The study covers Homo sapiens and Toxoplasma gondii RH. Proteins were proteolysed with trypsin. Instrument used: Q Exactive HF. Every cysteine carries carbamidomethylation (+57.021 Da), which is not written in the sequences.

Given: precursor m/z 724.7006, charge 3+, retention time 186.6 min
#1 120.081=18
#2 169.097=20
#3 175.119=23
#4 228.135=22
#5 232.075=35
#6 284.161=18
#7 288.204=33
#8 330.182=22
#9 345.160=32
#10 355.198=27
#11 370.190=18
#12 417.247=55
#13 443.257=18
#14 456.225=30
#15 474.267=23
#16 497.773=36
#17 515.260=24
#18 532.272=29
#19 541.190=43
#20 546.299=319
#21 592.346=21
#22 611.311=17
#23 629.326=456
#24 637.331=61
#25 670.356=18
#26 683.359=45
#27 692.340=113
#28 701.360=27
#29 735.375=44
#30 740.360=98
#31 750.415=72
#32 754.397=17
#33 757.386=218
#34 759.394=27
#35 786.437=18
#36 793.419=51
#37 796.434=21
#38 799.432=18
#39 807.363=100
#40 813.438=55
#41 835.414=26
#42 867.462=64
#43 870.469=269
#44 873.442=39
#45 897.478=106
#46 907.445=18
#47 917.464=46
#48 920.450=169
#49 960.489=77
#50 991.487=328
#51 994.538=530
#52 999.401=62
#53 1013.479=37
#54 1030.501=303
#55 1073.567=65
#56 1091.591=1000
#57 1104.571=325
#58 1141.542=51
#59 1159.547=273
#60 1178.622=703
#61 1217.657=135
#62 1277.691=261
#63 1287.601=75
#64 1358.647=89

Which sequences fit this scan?
VQLCLSIAQECIQPDELR [99%]

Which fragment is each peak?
{"175.119": "y1", "288.204": "y2", "417.247": "y3", "532.272": "y4", "629.326": "y5", "757.386": "y6", "870.469": "y7", "1030.501": "y8", "1159.547": "y9", "1287.601": "y10", "1358.647": "y11", "228.135": "b2", "701.360": "b6", "611.311": "y5-H2O", "740.360": "y6-NH3", "370.190": "y6-H2O++", "1013.479": "y8-NH3", "1141.542": "y9-H2O", "683.359": "b6-H2O", "796.434": "b7-H2O"}
Apparently also in the isolation window: APVSPPFLYGLER/2 at m/z 723.40, with b2 169.097, b4 355.198, y4 474.267, y5 637.331, y6 750.415, y8 994.538, y9 1091.591, y10 1178.622, y11 1277.691